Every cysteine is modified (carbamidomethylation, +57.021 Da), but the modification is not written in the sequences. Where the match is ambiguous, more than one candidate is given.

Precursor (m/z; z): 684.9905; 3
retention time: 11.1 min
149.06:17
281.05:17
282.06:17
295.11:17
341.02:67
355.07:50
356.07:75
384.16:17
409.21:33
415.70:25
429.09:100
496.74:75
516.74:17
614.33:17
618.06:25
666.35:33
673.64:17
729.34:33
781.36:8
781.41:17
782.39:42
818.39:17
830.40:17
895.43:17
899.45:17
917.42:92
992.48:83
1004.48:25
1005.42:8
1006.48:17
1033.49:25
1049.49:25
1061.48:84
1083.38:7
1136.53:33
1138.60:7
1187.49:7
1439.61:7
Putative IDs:
* RINTEDTSSGPNDGSLAYR (0.99)
Mods: none
Monoisotopic mass: 2051.9508 Da
Precursor error: -0.6 ppm
Share of listed intensity explained: 51%
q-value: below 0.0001
Measured neutral mass: 2051.950 Da
Order not shown by the fragments: R1-E5, N12-D13, G14-L16, A17-R19
Fragment matches:
  409.21 y3
  666.35 y6
  895.43 y8
  992.48 y9
  496.74 y9^2+
  1049.49 y10
  1136.53 y11
  614.33 b5
  729.34 b6
  830.40 b7
  917.42 b8
  1004.48 b9
  1061.48 b10
  516.74 y10-NH3^2+
  1033.49 a10

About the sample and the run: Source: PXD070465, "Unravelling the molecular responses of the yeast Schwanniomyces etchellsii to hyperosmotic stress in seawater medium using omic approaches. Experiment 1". The sample: organism: Schwanniomyces etchellsii; strain: CECT 11406; material: yeast cells. Proteins were subjected to digestion with trypsin. The instrument was TripleTOF 6600+.